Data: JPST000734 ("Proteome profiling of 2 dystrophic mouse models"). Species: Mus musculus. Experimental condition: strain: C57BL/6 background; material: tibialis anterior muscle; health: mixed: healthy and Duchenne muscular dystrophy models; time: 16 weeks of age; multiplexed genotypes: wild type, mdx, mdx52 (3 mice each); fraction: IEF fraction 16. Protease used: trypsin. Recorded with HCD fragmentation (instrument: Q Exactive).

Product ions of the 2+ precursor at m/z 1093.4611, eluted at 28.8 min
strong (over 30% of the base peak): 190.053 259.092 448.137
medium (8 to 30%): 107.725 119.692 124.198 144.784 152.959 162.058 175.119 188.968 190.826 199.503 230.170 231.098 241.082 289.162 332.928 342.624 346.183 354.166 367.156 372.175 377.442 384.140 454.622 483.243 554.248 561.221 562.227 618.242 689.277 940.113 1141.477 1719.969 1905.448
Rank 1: (+42.01)-M(+15.99)EELGAAASGAGGGGGGGEEHGGGR - 0.90
Modifications: acetylation on the N-terminus and oxidation on M1; Formula: C84H132N30O37S; Monoisotopic mass: 2184.9090 Da; Error: -0.6 ppm; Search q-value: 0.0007; Protein: Protein diaphanous homolog 2 (Diaph2, O70566); Protein's organism: Mus musculus
Fragment ions: b1 at 190.053; int(EE) at 259.092; b3 at 448.137; int(EEL) at 372.175; y4 at 346.183; b5 at 618.242; y1 at 175.119; int(EE-H2O) at 241.082; y14-NH3++ at 562.227; a1 at 162.058; y5 at 483.243; b3-CH4SO at 384.140; y3 at 289.162; b4 at 561.221; b5-CH4SO at 554.248; b6 at 689.277; int(EEL-H2O) at 354.166; int(EE-CO) at 231.098